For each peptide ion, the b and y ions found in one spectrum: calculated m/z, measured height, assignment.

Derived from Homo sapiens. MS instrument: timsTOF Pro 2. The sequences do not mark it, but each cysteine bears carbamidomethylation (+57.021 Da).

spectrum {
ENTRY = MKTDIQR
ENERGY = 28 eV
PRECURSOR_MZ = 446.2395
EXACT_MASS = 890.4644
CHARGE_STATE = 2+
Peak m/z & height & Annotation \\
303.178 & 12 & y2 \\
416.262 & 40 & y3 \\
476.217 & 7 & b4 \\
531.289 & 26 & y4 \\
632.336 & 100 & y5 \\
760.431 & 17 & y6 \\
}

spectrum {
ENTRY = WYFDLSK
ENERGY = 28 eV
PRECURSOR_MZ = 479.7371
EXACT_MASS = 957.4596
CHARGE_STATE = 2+
Peak m/z & height & Annotation \\
234.145 & 38 & y2 \\
347.229 & 33 & y3 \\
462.256 & 17 & y4 \\
609.324 & 100 & y5 \\
772.388 & 74 & y6 \\
}

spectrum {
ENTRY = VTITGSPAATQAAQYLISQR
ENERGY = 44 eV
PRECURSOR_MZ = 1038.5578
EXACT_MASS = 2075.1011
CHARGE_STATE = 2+
Peak m/z & height & Annotation \\
303.178 & 42 & y2 \\
314.207 & 27 & b3 \\
390.210 & 100 & y3 \\
415.255 & 10 & b4 \\
472.277 & 24 & b5 \\
503.294 & 17 & y4 \\
559.309 & 71 & b6 \\
616.378 & 52 & y5 \\
656.361 & 65 & b7 \\
727.398 & 20 & b8 \\
779.441 & 49 & y6 \\
798.436 & 52 & b9 \\
899.483 & 38 & b10 \\
907.500 & 36 & y7 \\
978.537 & 31 & y8 \\
1027.542 & 53 & b11 \\
1049.574 & 12 & y9 \\
1098.579 & 18 & b12 \\
1177.632 & 9 & y10 \\
1278.680 & 48 & y11 \\
1297.675 & 41 & b14 \\
1349.717 & 44 & y12 \\
1517.807 & 39 & y14 \\
1573.822 & 8 & b16 \\
1661.861 & 35 & y16 \\
1686.906 & 8 & b17 \\
}

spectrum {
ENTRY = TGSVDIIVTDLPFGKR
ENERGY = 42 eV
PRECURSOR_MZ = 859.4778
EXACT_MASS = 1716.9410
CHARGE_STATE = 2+
Peak m/z & height & Annotation \\
345.177 & 32 & b4 \\
460.204 & 38 & b5 \\
573.288 & 40 & b6 \\
604.357 & 43 & y5 \\
686.372 & 97 & b7 \\
717.441 & 100 & y6 \\
832.468 & 69 & y7 \\
933.515 & 35 & y8 \\
1001.515 & 35 & b10 \\
1032.584 & 75 & y9 \\
1145.668 & 74 & y10 \\
1258.752 & 74 & y11 \\
1373.779 & 26 & y12 \\
}

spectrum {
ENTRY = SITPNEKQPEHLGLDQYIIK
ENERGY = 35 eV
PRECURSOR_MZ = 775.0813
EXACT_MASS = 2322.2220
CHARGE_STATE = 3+
Peak m/z & height & Annotation \\
201.123 & 100 & b2 \\
260.197 & 85 & y2 \\
302.171 & 54 & b3 \\
531.813 & 80 & y9^2 \\
600.343 & 27 & y10^2 \\
631.312 & 61 & b11^2 \\
664.403 & 27 & y5 \\
687.854 & 35 & b12^2 \\
770.404 & 49 & b7 \\
777.420 & 33 & y13^2 \\
779.430 & 12 & y6 \\
830.420 & 16 & b15^2 \\
841.467 & 71 & y14^2 \\
892.514 & 29 & y7 \\
894.450 & 39 & b16^2 \\
898.463 & 71 & b8 \\
905.989 & 48 & y15^2 \\
949.535 & 26 & y8 \\
975.981 & 25 & b17^2 \\
1011.536 & 40 & y17^2 \\
1032.523 & 81 & b18^2 \\
1062.060 & 61 & y18^2 \\
1062.619 & 11 & y9 \\
1089.066 & 67 & b19^2 \\
1124.558 & 25 & b10 \\
}

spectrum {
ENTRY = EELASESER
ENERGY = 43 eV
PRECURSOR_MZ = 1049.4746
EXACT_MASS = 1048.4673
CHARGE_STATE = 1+
Peak m/z & height & Annotation \\
259.092 & 100 & b2 \\
372.177 & 17 & b3 \\
443.214 & 77 & b4 \\
520.236 & 100 & y4 \\
530.246 & 88 & b5 \\
607.268 & 42 & y5 \\
678.305 & 18 & y6 \\
920.432 & 45 & y8 \\
}

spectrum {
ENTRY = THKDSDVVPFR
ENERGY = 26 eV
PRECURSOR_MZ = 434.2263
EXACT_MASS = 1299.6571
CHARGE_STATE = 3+
Peak m/z & height & Annotation \\
342.651 & 15 & b6^2 \\
367.209 & 42 & b3 \\
410.222 & 36 & y7^2 \\
419.240 & 74 & y3 \\
518.309 & 61 & y4 \\
684.295 & 100 & b6 \\
732.404 & 80 & y6 \\
783.363 & 17 & b7 \\
}

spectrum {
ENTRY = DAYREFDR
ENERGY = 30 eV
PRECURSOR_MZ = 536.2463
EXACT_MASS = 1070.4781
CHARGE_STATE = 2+
Peak m/z & height & Annotation \\
437.214 & 86 & y3 \\
506.236 & 76 & b4 \\
566.257 & 100 & y4 \\
635.278 & 36 & b5 \\
782.347 & 60 & b6 \\
897.374 & 27 & b7 \\
}

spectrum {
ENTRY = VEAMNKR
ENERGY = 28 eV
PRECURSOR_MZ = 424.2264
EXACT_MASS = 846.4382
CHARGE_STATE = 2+
Peak m/z & height & Annotation \\
303.214 & 22 & y2 \\
417.257 & 55 & y3 \\
548.297 & 10 & y4 \\
619.334 & 100 & y5 \\
748.377 & 58 & y6 \\
}

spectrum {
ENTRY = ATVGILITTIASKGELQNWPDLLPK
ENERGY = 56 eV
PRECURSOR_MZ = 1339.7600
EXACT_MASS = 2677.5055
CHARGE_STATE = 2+
Peak m/z & height & Annotation \\
244.166 & 100 & y2 \\
470.334 & 50 & y4 \\
668.434 & 50 & b7 \\
682.413 & 66 & y6 \\
868.493 & 61 & y7 \\
982.536 & 73 & y8 \\
1054.651 & 20 & b11 \\
1326.799 & 20 & b14 \\
1409.742 & 39 & y12 \\
1537.837 & 38 & y13 \\
1695.906 & 39 & y15 \\
1696.984 & 18 & b17 \\
}

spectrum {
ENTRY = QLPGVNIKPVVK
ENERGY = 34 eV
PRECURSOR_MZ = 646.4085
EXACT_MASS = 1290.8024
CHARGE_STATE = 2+
Peak m/z & height & Annotation \\
242.150 & 79 & b2 \\
339.203 & 84 & b3 \\
396.224 & 73 & b4 \\
442.302 & 89 & y4 \\
570.397 & 95 & y5 \\
722.420 & 21 & b7 \\
797.524 & 47 & y7 \\
896.593 & 55 & y8 \\
953.614 & 48 & y9 \\
1050.667 & 100 & y10 \\
}

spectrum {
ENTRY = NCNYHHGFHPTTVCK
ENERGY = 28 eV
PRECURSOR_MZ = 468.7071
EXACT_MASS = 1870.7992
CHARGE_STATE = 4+
Peak m/z & height & Annotation \\
307.143 & 40 & y2 \\
353.184 & 100 & y6^2 \\
389.124 & 44 & b3 \\
406.212 & 73 & y3 \\
421.713 & 17 & y7^2 \\
507.260 & 32 & y4 \\
523.758 & 65 & y9^2 \\
552.187 & 20 & b4 \\
592.287 & 70 & y10^2 \\
608.307 & 93 & y5 \\
660.817 & 61 & y11^2 \\
705.360 & 36 & y6 \\
}

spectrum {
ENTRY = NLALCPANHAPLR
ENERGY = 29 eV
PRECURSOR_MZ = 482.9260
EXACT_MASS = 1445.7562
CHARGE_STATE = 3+
Peak m/z & height & Annotation \\
288.203 & 60 & y2 \\
297.180 & 69 & y5^2 \\
385.256 & 30 & y3 \\
389.720 & 48 & y7^2 \\
438.246 & 95 & y8^2 \\
456.293 & 54 & y4 \\
518.261 & 79 & y9^2 \\
593.352 & 59 & y5 \\
707.395 & 18 & y6 \\
778.432 & 26 & y7 \\
875.485 & 100 & y8 \\
1035.515 & 14 & y9 \\
1159.568 & 61 & b11 \\
}